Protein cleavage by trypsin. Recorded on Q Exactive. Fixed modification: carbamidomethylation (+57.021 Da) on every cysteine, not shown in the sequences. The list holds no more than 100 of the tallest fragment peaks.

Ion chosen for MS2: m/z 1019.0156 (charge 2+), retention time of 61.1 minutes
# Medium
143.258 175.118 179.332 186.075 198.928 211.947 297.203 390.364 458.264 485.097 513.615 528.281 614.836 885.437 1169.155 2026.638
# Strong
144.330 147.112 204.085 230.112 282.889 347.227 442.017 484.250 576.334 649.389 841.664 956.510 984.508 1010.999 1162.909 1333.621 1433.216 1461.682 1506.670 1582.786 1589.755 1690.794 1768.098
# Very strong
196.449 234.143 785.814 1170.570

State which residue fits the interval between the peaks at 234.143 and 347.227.
They sit 113.084 apart, and that matches leucine or isoleucine (L/I) (residue mass 113.084).

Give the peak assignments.
y1	147.112
y2	234.143
y3	347.227
y5	576.334
b8	885.437
b9	984.508
b10^2	528.281
b11	1170.570
b12	1333.621
b13	1461.682
b14	1589.755
b15	1690.794
b9-NH3^2	484.250
a9	956.510

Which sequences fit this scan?
RVEAAQETVADYQQTISK
Probability: 0.99
Not ruled out: none close

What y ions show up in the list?
y1, y2, y3 and y5.

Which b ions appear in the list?
b8, b9, b10, b11, b12, b13, b14 and b15.

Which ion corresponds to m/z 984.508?
The ion b9 gives the peak at m/z 984.508; it corresponds to the first 9 residues (RVEAAQETV), charge 1+.

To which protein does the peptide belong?
Dynactin subunit 1 (DCTN1, A0A671VQY2), residues 503 to 520.